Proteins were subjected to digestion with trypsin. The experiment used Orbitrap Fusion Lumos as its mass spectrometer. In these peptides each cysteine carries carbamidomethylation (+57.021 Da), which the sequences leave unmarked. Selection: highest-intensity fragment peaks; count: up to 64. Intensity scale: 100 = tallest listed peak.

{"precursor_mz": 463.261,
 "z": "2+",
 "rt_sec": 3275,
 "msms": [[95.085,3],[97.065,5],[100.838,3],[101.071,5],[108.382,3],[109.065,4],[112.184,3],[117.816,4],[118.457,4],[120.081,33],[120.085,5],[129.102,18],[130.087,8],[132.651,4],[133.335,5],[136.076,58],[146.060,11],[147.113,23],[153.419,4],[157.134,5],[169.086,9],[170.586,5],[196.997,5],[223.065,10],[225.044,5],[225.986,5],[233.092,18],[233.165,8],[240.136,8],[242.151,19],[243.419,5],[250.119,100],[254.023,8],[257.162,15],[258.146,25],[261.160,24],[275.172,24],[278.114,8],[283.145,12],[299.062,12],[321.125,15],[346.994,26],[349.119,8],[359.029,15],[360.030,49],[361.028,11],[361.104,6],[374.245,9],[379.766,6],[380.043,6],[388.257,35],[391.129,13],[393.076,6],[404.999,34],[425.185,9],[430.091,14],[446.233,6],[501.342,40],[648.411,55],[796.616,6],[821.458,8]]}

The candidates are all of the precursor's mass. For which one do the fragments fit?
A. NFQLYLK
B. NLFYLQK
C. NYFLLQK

Answer: C, NYFLLQK.

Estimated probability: 0.98
Labelled peaks: 147.113 [y1]; 275.172 [y2]; 388.257 [y3]; 501.342 [y4]; 648.411 [y5]; 278.114 [b2]; 425.185 [b3]; 129.102 [y1-18]; 130.087 [y1-17]; 257.162 [y2-18]; 258.146 [y2-17]; 250.119 [a2]; 233.165 [int. FL-28]; 242.151 [int. LQ]; 261.160 [int. FL]; 374.245 [int. FLL]; 101.071 [imm Q]; 120.081 [imm F]; 136.076 [imm Y]